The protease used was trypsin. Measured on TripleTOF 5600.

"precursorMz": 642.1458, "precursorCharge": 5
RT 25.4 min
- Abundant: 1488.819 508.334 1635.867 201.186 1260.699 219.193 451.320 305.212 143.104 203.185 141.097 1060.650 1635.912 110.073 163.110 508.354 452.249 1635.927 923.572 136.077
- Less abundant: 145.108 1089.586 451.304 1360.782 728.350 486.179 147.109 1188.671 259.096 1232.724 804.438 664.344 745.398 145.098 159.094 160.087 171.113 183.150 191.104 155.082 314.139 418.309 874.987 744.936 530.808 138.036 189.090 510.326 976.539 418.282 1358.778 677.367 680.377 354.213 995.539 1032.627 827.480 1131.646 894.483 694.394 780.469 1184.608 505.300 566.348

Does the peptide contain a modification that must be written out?
Yes, the following: an iTRAQ 8-plex tag on the N-terminus, an iTRAQ 8-plex tag on K2 and an iTRAQ 8-plex tag on K22.

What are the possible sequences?
* (itraq8)-GK(itraq8)EHAEVEFIVGPIPTDDGVGK(itraq8) [0.99]

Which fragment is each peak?
* 451.320 = y1
* 508.334 = y2
* 894.483 = y6
* 995.539 = y7
* 923.572 = b3
* 1060.650 = b4
* 530.808 = b4++
* 354.213 = b4+++
* 1131.646 = b5
* 566.348 = b5++
* 1260.699 = b6
* 680.377 = b7++
* 1488.819 = b8
* 744.936 = b8++
* 1635.912 = b9
* 874.987 = b10++
* 1188.671 = y9-NH3
* 1032.627 = a4
* 1232.724 = a6
* 486.179 = int PTDDG
* 110.073 = imm. H
* 305.212 = cleaved tag

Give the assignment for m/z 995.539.
m/z 995.539, ion y7, the last 7 residues (TDDGVGK), charge 1+.